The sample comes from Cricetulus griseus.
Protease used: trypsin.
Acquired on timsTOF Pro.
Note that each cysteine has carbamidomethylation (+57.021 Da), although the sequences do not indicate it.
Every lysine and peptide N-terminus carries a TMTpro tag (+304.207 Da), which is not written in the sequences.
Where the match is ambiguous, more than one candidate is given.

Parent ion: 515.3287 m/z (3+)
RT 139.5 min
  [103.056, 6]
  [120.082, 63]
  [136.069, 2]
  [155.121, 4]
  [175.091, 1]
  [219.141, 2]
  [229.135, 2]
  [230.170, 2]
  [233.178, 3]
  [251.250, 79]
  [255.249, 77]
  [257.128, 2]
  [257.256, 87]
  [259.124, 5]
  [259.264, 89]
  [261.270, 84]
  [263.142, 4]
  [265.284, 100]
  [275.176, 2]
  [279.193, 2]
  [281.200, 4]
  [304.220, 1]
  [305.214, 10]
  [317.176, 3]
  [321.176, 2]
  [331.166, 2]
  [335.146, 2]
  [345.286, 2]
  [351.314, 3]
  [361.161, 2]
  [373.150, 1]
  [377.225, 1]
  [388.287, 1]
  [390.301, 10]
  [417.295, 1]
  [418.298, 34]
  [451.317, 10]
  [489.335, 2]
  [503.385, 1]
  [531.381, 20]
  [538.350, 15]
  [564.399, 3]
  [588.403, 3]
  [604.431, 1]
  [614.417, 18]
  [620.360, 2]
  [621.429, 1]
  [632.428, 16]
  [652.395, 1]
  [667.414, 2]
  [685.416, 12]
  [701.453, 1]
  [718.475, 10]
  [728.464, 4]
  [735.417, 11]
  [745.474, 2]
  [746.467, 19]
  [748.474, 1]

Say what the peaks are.
451.317	y(1) +K
538.350	y(2) +S
685.416	y(3) +F
418.298	b(1) +L
531.381	b(2) +I
632.428	b(3) +T
746.467	b(4) +N
667.414	y(3)-H2O
614.417	b(3)-H2O
728.464	b(4)-H2O
390.301	a(1)
503.385	a(2)
604.431	a(3)
718.475	a(4)
120.082	imm(F)
305.214	whole tag

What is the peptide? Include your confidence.
* LITNIFSK (0.99)

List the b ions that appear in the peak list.
b1, b2, b3 and b4.

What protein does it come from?
Poly [ADP-ribose] polymerase (Parp3, G3H896), residues 186 to 193.

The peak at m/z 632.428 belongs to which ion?
m/z 632.428 is labelled b(3), which refers to the first 3 residues (LIT), charge 1+.